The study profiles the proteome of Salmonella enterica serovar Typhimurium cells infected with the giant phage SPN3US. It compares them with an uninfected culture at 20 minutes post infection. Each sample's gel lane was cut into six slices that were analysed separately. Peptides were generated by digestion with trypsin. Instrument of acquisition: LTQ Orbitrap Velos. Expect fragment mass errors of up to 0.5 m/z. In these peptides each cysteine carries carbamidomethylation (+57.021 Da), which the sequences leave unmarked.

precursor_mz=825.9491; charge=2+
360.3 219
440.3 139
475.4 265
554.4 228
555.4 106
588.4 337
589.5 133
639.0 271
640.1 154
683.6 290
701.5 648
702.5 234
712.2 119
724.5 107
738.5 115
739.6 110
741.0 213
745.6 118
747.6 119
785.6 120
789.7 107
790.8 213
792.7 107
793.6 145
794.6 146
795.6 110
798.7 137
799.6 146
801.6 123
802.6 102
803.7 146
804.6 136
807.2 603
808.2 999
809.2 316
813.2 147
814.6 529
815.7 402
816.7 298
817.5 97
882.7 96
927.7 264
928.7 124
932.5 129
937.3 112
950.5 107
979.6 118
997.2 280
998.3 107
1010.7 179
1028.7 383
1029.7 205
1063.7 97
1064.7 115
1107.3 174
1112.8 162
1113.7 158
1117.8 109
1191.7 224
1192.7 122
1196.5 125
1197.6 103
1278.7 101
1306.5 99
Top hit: GLDSSYTLILIDGKR [very strong]
Modifications: none; Molecular formula: C73H123N19O24; Calculated mass: 1649.8988 Da; Mass error: -9.2 ppm; Intensity explained: 38%; Cleavages seen: 11 of 14; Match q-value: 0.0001; Precursor neutral mass: 1649.884 Da; Order taken from the database: G1-L2, G13-R15
Labelled peaks:
360.3 219 y3
440.3 139 ?
475.4 265 y4
554.4 228 ?
555.4 106 ?
588.4 337 y5
589.5 133 y5+i
639.0 271 ?
640.1 154 ?
683.6 290 y12²⁺
701.5 648 y6
702.5 234 y6+i
712.2 119 ?
724.5 107 ?
738.5 115 ?
739.6 110 ?
741.0 213 y13²⁺
745.6 118 ?
747.6 119 ?
785.6 120 ?
789.7 107 ?
790.8 213 ?
792.7 107 ?
793.6 145 ?
794.6 146 ?
795.6 110 ?
798.7 137 ?
799.6 146 ?
801.6 123 ?
802.6 102 ?
803.7 146 ?
804.6 136 ?
807.2 603 ?
808.2 999 ?
809.2 316 ?
813.2 147 ?
814.6 529 y7
815.7 402 ?
816.7 298 ?
817.5 97 ?
882.7 96 ?
927.7 264 y8
928.7 124 y8+i
932.5 129 b9-H2O
937.3 112 ?
950.5 107 b9
979.6 118 ?
997.2 280 ?
998.3 107 ?
1010.7 179 y9-H2O
1028.7 383 y9
1029.7 205 y9+i
1063.7 97 b10
1064.7 115 ?
1107.3 174 ?
1112.8 162 ?
1113.7 158 ?
1117.8 109 ?
1191.7 224 y10
1192.7 122 y10+i
1196.5 125 ?
1197.6 103 ?
1278.7 101 y11
1306.5 99 ?